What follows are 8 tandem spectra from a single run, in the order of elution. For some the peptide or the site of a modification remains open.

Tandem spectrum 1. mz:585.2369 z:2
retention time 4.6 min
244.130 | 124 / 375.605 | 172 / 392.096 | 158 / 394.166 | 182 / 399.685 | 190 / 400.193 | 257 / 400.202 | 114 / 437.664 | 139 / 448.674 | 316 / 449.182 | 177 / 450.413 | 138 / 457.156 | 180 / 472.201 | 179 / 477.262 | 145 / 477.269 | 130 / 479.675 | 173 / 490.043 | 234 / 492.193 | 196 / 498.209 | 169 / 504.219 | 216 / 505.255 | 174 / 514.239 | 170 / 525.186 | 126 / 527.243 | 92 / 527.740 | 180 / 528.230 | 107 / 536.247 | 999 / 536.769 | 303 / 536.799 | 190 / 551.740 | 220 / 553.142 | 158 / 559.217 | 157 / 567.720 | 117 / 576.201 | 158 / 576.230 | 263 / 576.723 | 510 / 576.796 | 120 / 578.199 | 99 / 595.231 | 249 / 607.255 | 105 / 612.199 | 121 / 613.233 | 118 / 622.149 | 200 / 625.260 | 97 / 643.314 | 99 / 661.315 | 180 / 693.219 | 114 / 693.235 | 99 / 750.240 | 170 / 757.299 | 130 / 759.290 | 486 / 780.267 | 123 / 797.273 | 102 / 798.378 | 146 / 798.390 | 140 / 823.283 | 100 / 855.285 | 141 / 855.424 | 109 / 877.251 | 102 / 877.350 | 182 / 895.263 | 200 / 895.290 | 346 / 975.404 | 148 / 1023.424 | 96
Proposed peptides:
1) WSHS[Phospho]DSDKK (0.50)
2) WSHSDS[Phospho]DKK (0.50)
Localization is not certain.
Labelled peaks, taking the likeliest candidate: 536.247 = prec-H3PO4++, 576.723 = prec-NH3++, 759.290 = y6, 448.674 = y7++, 576.230 = prec-H2O++, 595.231 = b5-H3PO4, 895.263 = b7, 492.193 = y8++, 399.685 = y7-H3PO4++, 661.315 = y6-H3PO4, 392.096 = int. SHS[Phospho], 798.378 = y7-H3PO4, 477.269 = y4, 797.273 = b7-H3PO4, 877.251 = b7-H2O

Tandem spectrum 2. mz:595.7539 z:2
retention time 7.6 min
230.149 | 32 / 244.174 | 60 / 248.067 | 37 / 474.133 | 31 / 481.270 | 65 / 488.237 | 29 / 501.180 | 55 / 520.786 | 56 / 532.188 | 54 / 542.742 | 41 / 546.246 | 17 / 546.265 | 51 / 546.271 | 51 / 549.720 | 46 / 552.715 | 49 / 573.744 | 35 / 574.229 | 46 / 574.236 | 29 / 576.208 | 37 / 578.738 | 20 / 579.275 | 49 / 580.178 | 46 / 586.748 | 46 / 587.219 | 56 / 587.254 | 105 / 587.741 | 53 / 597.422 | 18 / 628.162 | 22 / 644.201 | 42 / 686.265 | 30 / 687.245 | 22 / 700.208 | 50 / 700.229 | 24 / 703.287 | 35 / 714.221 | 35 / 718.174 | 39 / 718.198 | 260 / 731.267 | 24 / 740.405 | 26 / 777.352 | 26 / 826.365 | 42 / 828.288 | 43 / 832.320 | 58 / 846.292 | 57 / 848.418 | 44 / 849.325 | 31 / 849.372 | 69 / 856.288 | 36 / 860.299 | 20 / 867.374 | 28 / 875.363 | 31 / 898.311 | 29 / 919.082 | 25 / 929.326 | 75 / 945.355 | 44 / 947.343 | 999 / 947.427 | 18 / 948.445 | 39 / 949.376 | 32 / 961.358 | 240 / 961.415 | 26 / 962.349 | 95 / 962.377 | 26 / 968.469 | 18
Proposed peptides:
1) TKTY[Phospho]EEDPK (0.99)
Labelled peaks: 947.343 = b7, 961.358 = y7, 929.326 = b7-H2O, 832.320 = b6, 586.748 = prec-H2O++, 574.229 = b4, 230.149 = b2, 488.237 = y4

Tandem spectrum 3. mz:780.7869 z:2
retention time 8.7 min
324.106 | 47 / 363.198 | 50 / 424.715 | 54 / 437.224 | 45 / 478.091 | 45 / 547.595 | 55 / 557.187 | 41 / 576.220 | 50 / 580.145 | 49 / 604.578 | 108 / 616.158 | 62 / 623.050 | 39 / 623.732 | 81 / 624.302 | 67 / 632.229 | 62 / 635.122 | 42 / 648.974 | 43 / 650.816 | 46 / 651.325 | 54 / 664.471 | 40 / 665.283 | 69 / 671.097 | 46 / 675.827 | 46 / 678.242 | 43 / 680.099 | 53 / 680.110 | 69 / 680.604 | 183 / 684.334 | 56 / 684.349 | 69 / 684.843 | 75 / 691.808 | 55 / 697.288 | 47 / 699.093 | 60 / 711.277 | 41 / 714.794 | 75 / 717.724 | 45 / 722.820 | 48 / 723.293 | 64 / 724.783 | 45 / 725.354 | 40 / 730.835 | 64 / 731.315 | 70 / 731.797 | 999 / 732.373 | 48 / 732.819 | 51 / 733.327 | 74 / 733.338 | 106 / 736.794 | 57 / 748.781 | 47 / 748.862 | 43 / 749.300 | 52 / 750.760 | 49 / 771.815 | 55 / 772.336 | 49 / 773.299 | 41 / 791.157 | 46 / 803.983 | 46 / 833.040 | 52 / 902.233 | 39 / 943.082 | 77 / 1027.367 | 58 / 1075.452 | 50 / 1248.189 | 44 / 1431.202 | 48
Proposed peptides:
1) S[Phospho]RSES[Phospho]ETSTM[Oxidation]AAK (0.40)
2) S[Phospho]RS[Phospho]ESETSTM[Oxidation]AAK (0.35)
3) S[Phospho]RSESET[Phospho]STM[Oxidation]AAK (0.10)
Localization is not certain.
Labelled peaks, taking the likeliest candidate: 731.797 = prec-H3PO4++, 665.283 = y12-CH4SO++, 624.302 = y6, 1027.367 = b9-H3PO4, 697.288 = y12++, 324.106 = b2, 725.354 = y7

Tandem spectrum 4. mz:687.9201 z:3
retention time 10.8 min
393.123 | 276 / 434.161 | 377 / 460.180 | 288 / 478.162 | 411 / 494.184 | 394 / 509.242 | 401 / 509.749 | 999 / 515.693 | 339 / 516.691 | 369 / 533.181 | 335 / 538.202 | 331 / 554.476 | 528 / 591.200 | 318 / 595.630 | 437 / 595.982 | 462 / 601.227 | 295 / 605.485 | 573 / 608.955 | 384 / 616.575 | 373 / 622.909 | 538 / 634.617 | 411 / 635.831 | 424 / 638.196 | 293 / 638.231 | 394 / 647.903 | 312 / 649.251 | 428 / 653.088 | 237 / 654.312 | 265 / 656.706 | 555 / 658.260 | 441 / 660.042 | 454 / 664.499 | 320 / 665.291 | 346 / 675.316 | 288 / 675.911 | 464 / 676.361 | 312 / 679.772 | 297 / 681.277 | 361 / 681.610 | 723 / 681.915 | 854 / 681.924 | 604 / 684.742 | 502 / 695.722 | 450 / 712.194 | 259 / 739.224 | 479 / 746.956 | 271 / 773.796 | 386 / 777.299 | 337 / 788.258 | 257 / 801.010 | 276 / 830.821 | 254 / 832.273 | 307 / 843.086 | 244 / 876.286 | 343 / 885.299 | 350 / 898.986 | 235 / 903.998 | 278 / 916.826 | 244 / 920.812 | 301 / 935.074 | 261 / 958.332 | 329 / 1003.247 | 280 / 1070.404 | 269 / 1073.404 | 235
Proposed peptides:
1) RHQYSDY[Phospho]DY[Phospho]HSSSEK (0.65)
2) RHQY[Phospho]SDYDY[Phospho]HSSSEK (0.15)
Localization is not certain.
Labelled peaks, taking the likeliest candidate: 681.915 = prec-H2O+++, 739.224 = y11++, 695.722 = y10++, 516.691 = y8++, 885.299 = b13-NH3++, 876.286 = y13-NH3++, 515.693 = b7++, 958.332 = b14++, 638.196 = y9++, 654.312 = b5-H2O

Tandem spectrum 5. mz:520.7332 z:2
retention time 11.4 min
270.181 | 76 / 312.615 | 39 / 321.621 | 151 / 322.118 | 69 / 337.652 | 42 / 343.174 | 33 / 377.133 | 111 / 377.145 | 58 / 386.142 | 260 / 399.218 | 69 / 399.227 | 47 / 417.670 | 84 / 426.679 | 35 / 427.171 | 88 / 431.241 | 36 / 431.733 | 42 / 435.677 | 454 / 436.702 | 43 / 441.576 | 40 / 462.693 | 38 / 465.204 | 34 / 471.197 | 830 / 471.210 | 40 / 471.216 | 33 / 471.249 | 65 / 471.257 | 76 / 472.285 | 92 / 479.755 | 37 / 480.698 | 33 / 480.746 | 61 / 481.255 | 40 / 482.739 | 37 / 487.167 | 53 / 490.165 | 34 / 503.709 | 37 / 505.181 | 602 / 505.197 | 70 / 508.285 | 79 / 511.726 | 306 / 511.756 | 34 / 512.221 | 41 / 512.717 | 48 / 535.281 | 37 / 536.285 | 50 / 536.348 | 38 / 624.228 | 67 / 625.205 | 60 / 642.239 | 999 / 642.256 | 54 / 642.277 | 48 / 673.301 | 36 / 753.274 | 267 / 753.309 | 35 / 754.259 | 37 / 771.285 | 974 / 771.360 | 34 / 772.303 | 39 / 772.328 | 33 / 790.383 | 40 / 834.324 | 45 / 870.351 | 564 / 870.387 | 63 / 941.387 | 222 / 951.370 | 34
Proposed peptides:
1) VAVEHSY[Phospho]R (0.99)
Labelled peaks: 642.239 = y4, 771.285 = y5, 471.197 = y7++, 505.181 = y3, 870.351 = y6, 435.677 = y6++, 511.726 = prec-H2O++, 753.274 = y5-H2O, 386.142 = y5++, 941.387 = y7, 321.621 = y4++, 427.171 = y6-NH3++, 508.285 = a5, 270.181 = b3, 624.228 = y4-H2O, 625.205 = y4-NH3, 377.145 = y5-H2O++, 487.167 = y3-H2O, 536.285 = b5, 399.227 = b4, 512.221 = prec-NH3++, 312.615 = y4-H2O++, 754.259 = y5-NH3, 426.679 = y6-H2O++

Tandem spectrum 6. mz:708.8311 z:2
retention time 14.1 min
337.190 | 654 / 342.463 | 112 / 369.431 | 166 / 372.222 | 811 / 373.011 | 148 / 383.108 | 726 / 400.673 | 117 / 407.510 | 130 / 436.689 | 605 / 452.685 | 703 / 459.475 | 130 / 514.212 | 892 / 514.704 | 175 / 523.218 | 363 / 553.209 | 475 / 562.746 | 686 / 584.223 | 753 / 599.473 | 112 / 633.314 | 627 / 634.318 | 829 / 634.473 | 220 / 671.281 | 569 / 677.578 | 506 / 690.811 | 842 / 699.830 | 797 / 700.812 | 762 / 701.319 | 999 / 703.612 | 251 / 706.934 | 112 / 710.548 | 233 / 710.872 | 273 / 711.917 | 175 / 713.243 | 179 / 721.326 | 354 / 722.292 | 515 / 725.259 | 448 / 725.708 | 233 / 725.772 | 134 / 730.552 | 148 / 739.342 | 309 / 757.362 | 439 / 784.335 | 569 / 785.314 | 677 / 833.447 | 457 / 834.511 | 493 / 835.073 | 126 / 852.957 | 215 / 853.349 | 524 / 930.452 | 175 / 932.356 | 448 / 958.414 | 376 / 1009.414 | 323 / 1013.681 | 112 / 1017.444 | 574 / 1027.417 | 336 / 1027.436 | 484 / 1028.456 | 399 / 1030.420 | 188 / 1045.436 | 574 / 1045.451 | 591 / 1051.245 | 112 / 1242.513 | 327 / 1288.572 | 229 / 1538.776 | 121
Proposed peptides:
1) RY[Phospho]PSSISSSPQK (0.85)
Labelled peaks: 514.212 = b9-H2O++, 372.222 = y3, 699.830 = prec-H2O++, 584.223 = b4, 383.108 = b2-NH3, 562.746 = b10-H2O++, 633.314 = y6, 1017.444 = a9, 1045.436 = b9, 784.335 = b6, 853.349 = b7-H2O, 833.447 = y8, 958.414 = b8, 523.218 = b9++, 1027.417 = b9-H2O, 514.704 = b9-NH3++

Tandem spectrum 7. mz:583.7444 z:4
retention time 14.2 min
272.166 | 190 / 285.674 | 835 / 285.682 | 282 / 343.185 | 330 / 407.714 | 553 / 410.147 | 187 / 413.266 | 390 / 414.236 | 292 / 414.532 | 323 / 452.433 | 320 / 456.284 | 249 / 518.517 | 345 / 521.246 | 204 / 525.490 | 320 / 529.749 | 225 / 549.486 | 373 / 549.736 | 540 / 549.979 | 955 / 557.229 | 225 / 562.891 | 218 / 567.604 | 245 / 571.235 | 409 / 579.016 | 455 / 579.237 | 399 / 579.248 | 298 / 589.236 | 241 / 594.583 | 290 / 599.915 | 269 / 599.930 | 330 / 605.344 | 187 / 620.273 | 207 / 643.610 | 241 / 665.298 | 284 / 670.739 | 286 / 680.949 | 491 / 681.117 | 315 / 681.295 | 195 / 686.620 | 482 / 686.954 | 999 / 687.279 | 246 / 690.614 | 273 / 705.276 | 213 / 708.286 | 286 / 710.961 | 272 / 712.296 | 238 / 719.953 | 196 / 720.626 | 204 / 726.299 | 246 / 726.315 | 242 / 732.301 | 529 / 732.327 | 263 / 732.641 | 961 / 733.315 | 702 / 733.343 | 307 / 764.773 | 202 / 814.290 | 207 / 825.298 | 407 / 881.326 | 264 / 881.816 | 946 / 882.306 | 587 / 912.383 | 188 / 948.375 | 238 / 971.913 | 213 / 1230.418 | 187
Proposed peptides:
1) HHEMPREY[Phospho]NEDEDPAARR (0.99)
Labelled peaks: 686.954 = y16+++ M+1, 732.641 = y17+++ M+1, 881.816 = b13++, 285.674 = y5++, 407.714 = y7++, 549.736 = y17++++ M+1, 732.301 = y17+++, 686.620 = y16+++, 579.237 = prec-H2O++++, 549.486 = y17++++, 343.185 = y6++, 599.930 = y14+++, 708.286 = y11++, 643.610 = y15+++, 529.749 = y9++, 719.953 = b17+++

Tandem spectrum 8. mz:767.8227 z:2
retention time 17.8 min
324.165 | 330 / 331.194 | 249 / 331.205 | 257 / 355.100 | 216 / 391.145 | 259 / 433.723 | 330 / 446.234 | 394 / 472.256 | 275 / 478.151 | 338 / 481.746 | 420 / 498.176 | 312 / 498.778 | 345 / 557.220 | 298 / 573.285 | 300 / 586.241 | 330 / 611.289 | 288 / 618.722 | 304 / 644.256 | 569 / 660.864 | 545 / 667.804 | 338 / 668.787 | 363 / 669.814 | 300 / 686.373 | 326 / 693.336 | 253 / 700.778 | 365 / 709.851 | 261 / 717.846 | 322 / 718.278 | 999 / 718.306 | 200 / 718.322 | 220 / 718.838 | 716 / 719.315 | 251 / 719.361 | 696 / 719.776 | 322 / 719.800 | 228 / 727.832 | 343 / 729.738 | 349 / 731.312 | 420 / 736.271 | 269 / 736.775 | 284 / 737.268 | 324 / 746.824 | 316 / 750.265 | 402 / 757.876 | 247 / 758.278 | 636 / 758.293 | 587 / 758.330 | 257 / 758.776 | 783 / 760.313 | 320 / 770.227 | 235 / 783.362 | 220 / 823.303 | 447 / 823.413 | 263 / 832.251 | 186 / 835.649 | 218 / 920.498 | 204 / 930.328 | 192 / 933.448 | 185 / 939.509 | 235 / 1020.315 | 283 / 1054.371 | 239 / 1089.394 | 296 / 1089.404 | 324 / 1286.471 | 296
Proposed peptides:
1) [Gln->pyro-Glu]-QY[Phospho]AENYTRPSSR (0.55)
2) [Gln->pyro-Glu]-QYAENY[Phospho]TRPSSR (0.30)
Localization is not certain.
Labelled peaks, taking the likeliest candidate: 718.838 = prec-H3PO4++, 481.746 = y8-H2O++, 446.234 = y4, 433.723 = y7++, 1089.404 = b8, 832.251 = b6

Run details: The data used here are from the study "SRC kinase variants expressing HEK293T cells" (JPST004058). The sample derives from Homo sapiens. The sample: strain: HEK293T; material: cell lysate; extract: TiO2 phosphopeptide enrichment. Digestion: trypsin.